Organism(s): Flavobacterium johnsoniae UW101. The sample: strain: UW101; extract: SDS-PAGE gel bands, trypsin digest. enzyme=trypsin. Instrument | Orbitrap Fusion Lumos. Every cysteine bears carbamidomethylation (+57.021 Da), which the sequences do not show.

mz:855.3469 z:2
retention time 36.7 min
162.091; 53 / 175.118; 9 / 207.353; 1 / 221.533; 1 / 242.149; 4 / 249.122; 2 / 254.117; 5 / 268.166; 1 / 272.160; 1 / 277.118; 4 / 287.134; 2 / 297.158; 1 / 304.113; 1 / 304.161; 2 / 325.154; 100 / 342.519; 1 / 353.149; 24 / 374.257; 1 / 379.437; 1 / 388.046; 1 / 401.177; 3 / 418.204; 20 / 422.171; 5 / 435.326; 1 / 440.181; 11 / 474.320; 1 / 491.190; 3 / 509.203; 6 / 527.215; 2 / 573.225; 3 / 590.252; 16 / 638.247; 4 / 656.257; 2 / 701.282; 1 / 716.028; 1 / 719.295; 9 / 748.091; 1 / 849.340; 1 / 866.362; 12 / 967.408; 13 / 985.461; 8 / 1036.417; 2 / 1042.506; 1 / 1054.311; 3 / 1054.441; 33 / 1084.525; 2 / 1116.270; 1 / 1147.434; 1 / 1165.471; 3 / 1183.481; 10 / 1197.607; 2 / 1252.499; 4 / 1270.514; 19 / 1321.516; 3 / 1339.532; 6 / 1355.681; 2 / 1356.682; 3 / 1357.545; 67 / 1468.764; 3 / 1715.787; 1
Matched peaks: 162.091 [a1]; 175.118 [y1]; 249.122 [internal TF]; 277.118 [internal FE]; 287.134 [y2-NH3]; 304.113 [internal SSE]; 304.161 [y2]; 325.154 [a2]; 353.149 [b2]; 401.177 [y3-NH3]; 418.204 [y3]; 422.171 [b3-H2O]; 440.181 [b3]; 509.203 [b4-H2O]; 527.215 [b4]; 573.225 [y5-NH3]; 590.252 [y5]; 638.247 [b5-H2O]; 656.257 [b5]; 701.282 [y6-H2O]; 719.295 [y6]; 849.340 [y7-NH3]; 866.362 [y7]; 967.408 [y8]; 1054.441 [y9]; 1165.471 [y10-H2O]; 1183.481 [y10]; 1252.499 [y11-H2O]; 1270.514 [y11]; 1339.532 [y12-H2O]; 1357.545 [y12]
Assignment: (+26.02)-YYSSESTFEGDNER
ID confidence: 75%
Close rivals: other (prob. 25%)